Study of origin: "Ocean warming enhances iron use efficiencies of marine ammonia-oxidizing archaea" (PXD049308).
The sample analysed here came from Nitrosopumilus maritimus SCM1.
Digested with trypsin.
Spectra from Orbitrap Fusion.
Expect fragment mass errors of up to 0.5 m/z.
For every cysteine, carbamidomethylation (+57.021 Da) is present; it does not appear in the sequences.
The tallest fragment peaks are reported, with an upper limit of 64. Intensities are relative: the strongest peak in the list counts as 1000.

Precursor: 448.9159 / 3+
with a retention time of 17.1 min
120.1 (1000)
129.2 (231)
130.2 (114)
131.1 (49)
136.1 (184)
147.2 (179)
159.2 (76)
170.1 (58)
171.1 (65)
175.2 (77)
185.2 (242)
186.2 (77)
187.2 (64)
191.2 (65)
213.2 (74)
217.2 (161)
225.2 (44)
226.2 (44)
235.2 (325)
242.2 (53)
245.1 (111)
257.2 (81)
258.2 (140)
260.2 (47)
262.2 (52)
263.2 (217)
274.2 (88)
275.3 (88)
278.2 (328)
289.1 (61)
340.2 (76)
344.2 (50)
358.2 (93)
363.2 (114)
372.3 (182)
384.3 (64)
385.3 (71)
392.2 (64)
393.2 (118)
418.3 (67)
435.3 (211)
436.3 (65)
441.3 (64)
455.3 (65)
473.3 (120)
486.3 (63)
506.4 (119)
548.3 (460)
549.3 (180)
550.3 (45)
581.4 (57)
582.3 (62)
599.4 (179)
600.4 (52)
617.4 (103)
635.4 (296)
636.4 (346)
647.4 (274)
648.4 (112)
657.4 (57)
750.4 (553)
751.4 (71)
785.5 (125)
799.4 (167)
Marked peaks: 129.2 is y1-H2O | 147.2 is y1 | 185.2 is a2 | 213.2 is b2 | 242.2 is a3 | 257.2 is y2-H2O | 258.2 is y2-NH3 | 275.3 is y2 | 435.3 is y3 | 436.3 is y3 iso1 | 548.3 is y4 | 549.3 is y4 iso1 | 581.4 is b7-H2O | 582.3 is b7-NH3 | 599.4 is b7 | 600.4 is b7 iso1 | 647.4 is y5 | 648.4 is y5 iso1
Sequence: VIGSGANVVLCQK, probability 0.99
PTMs: only the fixed ones | Molecular formula: C57H101N17O18S | Error: +2.0 ppm | Explained intensity: 30% | Cleavages seen: 7 of 12 | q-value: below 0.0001 | Protein match: Thermosome (Nmar_1792, A9A3Y8) | Protein's organism: Nitrosopumilus maritimus | Residues the ladder does not order: V1-I2, G3-N7